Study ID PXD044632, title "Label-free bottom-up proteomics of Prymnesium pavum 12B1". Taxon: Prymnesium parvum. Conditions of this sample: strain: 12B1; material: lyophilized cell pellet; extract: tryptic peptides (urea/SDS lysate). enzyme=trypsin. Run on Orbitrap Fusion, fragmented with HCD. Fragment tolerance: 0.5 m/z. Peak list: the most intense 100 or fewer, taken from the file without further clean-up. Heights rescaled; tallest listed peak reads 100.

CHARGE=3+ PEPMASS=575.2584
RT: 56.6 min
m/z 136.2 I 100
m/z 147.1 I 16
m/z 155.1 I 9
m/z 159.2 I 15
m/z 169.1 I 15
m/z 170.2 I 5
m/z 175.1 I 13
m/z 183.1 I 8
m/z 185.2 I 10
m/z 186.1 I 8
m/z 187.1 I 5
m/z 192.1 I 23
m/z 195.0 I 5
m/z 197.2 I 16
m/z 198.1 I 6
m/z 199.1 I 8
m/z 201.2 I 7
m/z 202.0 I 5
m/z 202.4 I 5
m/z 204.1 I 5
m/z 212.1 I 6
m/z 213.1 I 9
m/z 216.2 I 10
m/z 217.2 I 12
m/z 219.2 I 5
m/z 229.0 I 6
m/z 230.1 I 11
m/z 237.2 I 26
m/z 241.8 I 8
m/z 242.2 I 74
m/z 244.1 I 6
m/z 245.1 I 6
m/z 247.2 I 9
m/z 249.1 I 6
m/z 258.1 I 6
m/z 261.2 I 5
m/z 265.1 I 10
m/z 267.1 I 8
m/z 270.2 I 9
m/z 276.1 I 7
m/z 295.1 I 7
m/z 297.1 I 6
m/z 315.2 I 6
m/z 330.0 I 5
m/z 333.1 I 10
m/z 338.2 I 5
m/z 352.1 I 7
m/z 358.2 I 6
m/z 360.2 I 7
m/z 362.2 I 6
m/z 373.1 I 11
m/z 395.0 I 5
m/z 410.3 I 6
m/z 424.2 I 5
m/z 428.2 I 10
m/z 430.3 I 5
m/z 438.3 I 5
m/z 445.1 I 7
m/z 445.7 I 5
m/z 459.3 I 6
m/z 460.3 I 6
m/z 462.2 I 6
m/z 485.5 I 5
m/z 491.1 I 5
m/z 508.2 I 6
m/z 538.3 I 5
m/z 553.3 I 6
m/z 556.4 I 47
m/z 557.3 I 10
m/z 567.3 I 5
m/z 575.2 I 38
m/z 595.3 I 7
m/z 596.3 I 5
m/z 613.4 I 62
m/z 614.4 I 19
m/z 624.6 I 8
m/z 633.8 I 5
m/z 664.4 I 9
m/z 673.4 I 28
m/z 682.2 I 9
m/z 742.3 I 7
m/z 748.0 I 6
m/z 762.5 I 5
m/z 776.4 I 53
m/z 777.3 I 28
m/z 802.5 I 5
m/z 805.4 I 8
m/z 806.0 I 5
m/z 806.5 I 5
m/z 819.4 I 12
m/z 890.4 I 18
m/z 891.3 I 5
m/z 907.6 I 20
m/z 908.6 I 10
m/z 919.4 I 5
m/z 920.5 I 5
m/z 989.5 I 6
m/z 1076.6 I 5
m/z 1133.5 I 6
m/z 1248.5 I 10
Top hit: YTNPDGSVAHEGYWK
Confidence in the match: very high
Molecular formula: C78H106N20O25 | Theoretical neutral mass: 1722.7638 Da | Mass error: -6.0 ppm | Explained intensity: 27% | Bonds covered: 12 of 14 | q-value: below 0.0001 | Protein match: Myosin motor domain-containing protein (AB1Y20_010655, A0AB34IPD0) | Protein positions: 1044-1058 | Observed mass: 1722.753 Da | Residues whose order the peaks leave open: Y1-T2, G12-Y13
Peak identities:
immonium Y 136.2
y(1) 147.1
immonium W 159.2
a(2) 237.2
b(2)-H2O 247.2
b(2) 265.1
y(2)-H2O 315.2
y(2) 333.1
y(7) 2+ 445.7
y(4) 553.3
y(10) 2+ 567.3
y(5)-H2O or y(12)-H2O 2+ 664.4
y(12) 2+ 673.4
y(5) 682.2
y(6) 819.4
y(7) 890.4
y(7) isotope 891.3
y(8) 989.5
y(9) 1076.6
y(10) 1133.5
y(11) 1248.5